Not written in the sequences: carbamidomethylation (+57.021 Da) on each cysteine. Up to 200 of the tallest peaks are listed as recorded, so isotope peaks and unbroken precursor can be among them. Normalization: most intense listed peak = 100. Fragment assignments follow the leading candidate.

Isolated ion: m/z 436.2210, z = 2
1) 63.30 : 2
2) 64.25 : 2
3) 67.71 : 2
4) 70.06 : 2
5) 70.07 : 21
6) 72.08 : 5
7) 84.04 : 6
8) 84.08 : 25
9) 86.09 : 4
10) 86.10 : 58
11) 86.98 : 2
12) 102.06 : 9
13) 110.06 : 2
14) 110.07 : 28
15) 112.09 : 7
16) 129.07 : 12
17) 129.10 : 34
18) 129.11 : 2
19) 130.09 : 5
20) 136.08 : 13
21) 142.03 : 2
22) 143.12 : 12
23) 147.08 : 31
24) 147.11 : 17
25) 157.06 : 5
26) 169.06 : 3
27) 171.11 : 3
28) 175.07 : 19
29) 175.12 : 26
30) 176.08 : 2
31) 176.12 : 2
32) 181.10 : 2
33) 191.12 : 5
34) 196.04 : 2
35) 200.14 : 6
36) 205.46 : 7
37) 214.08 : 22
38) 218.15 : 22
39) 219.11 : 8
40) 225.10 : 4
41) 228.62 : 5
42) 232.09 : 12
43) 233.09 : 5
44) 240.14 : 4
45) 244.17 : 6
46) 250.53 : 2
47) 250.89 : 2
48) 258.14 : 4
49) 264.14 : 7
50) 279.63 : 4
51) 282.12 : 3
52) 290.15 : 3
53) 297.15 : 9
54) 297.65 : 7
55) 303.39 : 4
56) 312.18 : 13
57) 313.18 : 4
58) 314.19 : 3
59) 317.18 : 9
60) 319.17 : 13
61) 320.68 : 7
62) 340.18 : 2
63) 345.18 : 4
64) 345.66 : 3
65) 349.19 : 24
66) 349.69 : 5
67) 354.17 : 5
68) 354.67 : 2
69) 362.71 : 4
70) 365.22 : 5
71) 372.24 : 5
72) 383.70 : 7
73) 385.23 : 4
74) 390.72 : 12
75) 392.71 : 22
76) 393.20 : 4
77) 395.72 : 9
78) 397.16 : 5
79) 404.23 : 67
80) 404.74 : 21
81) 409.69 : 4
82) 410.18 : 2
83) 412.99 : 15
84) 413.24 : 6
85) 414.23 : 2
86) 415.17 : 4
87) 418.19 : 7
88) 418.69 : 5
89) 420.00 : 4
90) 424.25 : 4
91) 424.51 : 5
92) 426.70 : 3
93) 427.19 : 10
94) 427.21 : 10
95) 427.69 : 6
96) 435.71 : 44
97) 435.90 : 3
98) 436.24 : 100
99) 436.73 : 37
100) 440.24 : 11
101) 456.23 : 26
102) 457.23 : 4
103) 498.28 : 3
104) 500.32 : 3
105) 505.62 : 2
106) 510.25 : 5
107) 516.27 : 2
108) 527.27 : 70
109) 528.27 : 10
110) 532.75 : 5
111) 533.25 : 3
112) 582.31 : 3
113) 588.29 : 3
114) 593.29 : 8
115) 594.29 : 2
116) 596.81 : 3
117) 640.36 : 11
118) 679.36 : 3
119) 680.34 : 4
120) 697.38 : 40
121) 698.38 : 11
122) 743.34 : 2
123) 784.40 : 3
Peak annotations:
84.04 → imm. Q-NH3
86.10 → imm. L/I
110.07 → imm. H
112.09 → imm. R-NH3
129.11 → imm. R
143.12 → internal GL-CO
147.08 → a2
157.06 → b2-H2O
171.11 → internal GL
175.07 → b2
175.12 → y1
176.08 → b2 iso1
176.12 → y1 iso1
214.08 → b3-H2O
232.09 → b3
240.14 → internal SGL-H2O
258.14 → internal SGL
264.14 → y4^2+
312.18 → y2
313.18 → y2 iso1
317.18 → a4
320.68 → y5^2+
340.18 → y6-H2O^2+
345.18 → b4
349.19 → y6^2+
349.69 → y6^2+ iso1
383.70 → y7-H2O^2+
392.71 → y7^2+
427.21 → p-H2O^2+
440.24 → y3
527.27 → y4
528.27 → y4 iso1
640.36 → y5
679.36 → y6-H2O
680.34 → y6-NH3
697.38 → y6
698.38 → y6 iso1
Proposed sequence: SSGLSQHR - 99%
Modified residues: none | Elemental formula: C34H58N14O13 | Calculated monoisotopic mass: 870.4308 Da | Error: -3.8 ppm | Explained intensity: 40% | Bonds covered: 7 of 7 | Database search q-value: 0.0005 | Neutral mass: 870.427 Da | Order not shown by the fragments: none

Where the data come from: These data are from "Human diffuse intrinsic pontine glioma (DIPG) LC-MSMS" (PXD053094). Sample: Homo sapiens. Recorded for this sample: material: anti-Flag immunoprecipitate from whole-cell lysate; extract: Flag affinity pull-down, SDS-PAGE gel bands. The digesting enzyme was trypsin. The measurements used Q Exactive HF as the mass spectrometer and HCD for fragmentation.